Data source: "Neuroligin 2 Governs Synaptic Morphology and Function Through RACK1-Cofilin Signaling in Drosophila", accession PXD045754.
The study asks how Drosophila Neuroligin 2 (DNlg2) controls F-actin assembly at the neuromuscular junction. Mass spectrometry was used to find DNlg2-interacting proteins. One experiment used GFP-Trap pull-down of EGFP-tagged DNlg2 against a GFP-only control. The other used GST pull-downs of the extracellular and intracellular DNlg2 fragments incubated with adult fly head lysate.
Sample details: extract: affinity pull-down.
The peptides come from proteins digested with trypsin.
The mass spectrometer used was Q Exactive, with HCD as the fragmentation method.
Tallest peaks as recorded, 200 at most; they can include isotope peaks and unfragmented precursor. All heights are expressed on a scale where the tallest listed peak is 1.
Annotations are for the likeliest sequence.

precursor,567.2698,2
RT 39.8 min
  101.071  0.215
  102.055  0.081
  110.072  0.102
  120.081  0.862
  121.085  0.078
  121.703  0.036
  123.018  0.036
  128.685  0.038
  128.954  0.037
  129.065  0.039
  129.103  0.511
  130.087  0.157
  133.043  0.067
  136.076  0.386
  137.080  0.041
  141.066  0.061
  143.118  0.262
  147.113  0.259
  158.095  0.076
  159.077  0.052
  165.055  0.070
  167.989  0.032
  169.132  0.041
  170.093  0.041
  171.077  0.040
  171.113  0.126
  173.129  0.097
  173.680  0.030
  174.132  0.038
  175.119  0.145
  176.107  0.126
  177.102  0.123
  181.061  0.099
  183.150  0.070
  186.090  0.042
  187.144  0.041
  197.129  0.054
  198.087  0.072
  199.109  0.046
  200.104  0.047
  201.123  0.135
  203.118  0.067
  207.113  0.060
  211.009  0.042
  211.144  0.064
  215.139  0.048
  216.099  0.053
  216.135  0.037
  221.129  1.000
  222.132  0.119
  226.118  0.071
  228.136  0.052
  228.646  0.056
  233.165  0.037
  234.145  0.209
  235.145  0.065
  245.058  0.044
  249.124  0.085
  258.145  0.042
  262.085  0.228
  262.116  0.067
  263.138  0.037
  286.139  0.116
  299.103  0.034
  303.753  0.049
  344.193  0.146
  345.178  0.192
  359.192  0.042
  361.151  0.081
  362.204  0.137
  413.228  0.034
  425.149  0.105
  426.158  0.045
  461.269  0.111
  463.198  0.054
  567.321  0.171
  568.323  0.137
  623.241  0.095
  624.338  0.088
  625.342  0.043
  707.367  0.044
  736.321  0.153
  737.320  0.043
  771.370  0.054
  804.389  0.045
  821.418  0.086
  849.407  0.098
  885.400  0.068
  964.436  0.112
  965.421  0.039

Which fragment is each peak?
immonium Q 101.071, immonium F 120.081, immonium F M+1 121.085, y1-H2O 129.103, y1-NH3 130.087, immonium Y 136.076, immonium Y M+1 137.080, y1 147.113, internal-QS-H2O 198.087, internal-QS 216.099, y2-H2O 216.135, a2 221.129, a2 M+1 222.132, internal-VQ 228.136, y2 234.145, internal-YV-CO 235.145, b2 249.124, internal-NM(ox) 262.085, internal-YV 263.138, y3-H2O 344.193, y3-NH3 345.178, y3 362.204, internal-NM(ox)Y 425.149, y4 461.269, y5 624.338, y5 M+1 625.342, y6 771.370, y7-CH4SO 821.418, y7 885.400

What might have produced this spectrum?
TFNM(ox)YVQSK [99%]

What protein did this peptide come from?
Endoribonuclease Dcr-2 (Dcr-2, A1ZAW0), residues 484 to 492; it is shared, with other genes numbering 1.

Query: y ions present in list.
y1, y2, y3, y4, y5, y6 and y7.

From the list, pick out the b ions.
b2.

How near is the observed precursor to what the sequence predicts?
Error +2.4 ppm vs. calculated m/z 567.2684.